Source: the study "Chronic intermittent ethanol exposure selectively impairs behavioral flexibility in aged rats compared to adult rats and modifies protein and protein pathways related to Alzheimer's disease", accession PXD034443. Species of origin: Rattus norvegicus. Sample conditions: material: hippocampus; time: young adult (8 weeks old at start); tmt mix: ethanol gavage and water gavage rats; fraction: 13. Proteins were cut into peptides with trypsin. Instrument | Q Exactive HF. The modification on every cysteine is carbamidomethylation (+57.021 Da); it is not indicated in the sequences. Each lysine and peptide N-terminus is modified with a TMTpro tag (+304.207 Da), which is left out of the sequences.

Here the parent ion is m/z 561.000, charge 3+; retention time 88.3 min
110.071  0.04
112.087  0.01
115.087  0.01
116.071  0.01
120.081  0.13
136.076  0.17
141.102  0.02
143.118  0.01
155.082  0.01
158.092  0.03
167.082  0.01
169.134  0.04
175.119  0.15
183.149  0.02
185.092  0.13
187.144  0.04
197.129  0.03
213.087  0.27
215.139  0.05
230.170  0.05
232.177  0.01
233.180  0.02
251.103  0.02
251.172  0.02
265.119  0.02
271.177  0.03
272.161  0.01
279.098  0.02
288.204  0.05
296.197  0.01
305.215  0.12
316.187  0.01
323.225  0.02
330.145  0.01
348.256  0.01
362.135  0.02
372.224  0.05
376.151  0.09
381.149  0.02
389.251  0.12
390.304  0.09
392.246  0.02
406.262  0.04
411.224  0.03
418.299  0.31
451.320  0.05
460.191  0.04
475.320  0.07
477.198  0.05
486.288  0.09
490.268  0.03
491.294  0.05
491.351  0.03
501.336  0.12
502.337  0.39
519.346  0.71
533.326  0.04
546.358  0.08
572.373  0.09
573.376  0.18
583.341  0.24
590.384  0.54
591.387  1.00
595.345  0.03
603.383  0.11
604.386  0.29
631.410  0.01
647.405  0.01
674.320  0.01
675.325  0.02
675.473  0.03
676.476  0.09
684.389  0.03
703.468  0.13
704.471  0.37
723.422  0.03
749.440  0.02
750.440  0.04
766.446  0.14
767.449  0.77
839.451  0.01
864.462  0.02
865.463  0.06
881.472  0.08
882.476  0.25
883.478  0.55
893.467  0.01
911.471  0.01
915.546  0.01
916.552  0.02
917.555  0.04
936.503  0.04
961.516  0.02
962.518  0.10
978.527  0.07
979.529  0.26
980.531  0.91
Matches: {"LTALPDYTLTLR": "almost certain, 99%"}
Modified residues: only the fixed ones | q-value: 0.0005 | Source protein: Neuroligin-3 (Nlgn3, Q62889) | Residues: 786-797 | Order not shown by the fragments: none
What each peak is:
imm(R-NH3): 112.09
imm(Y): 136.08
y1-NH3: 158.09
y1: 175.12
y2-NH3: 271.18
y2: 288.20
intact tag: 305.22
int(TLT): 316.19
y3-NH3: 372.22
int(PDY): 376.15
y3: 389.25
a1: 390.30
b1: 418.30
int(PDYT): 477.20
a2: 491.35
b2-H2O: 501.34
y4: 502.34
b2: 519.35
b3-H2O: 572.37
b3: 590.38
y5: 603.38
a4: 675.47
b4: 703.47
y6: 766.45
y7: 881.47
b6: 915.55
y8: 978.53